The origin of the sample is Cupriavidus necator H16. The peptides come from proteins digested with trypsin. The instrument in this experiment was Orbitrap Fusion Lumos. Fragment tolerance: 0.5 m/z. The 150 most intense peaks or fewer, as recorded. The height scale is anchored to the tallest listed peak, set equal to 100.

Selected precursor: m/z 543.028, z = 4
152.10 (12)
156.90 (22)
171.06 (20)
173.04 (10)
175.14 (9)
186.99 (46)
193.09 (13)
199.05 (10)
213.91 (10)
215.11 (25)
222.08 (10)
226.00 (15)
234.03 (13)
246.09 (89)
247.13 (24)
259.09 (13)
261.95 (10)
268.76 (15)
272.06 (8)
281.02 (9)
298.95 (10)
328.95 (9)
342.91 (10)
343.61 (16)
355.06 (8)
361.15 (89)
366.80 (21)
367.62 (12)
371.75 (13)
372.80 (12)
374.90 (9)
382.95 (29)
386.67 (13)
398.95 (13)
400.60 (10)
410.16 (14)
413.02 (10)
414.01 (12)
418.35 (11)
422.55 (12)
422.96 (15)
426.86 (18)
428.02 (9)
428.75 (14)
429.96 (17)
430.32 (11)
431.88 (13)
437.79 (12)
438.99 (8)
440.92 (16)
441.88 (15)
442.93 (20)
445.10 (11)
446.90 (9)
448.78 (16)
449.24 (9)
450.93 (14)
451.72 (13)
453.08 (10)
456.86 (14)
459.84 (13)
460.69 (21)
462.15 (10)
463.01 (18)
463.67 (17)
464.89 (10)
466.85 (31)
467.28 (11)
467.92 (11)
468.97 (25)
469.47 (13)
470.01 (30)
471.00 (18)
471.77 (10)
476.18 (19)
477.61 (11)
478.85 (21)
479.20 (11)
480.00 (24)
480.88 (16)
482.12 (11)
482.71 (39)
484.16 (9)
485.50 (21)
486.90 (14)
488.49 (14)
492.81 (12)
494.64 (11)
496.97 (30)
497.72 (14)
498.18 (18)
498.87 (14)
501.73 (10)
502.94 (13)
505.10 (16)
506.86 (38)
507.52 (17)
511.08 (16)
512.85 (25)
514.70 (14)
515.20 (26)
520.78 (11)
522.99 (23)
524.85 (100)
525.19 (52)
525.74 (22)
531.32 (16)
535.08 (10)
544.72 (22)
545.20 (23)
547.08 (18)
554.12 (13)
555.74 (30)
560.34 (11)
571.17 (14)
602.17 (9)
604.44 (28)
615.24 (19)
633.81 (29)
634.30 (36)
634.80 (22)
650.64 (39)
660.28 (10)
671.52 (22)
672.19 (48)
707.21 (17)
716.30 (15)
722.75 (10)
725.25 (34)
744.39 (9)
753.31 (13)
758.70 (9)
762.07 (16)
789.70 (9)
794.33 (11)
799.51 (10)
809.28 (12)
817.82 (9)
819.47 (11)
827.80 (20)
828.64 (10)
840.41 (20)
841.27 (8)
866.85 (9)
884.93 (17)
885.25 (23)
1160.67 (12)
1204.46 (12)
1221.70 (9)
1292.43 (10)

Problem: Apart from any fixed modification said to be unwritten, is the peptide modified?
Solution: No reportable modification.

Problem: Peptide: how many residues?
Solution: 20 residues in total.

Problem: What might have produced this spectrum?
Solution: GVLGYTEDKVVATDFRGDAR [strong]

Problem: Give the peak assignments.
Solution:
y1: 175.14
y2: 246.09
y3: 361.15
y15^2: 840.41
y17^3: 634.30
b9^2: 482.71
y13^2 or b14^2: 725.25

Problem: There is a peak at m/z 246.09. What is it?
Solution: Ion y2 is the peak at m/z 246.09: the last 2 residues (AR), charge 1+.

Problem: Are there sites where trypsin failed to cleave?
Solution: 2 in total, after K9 and R16.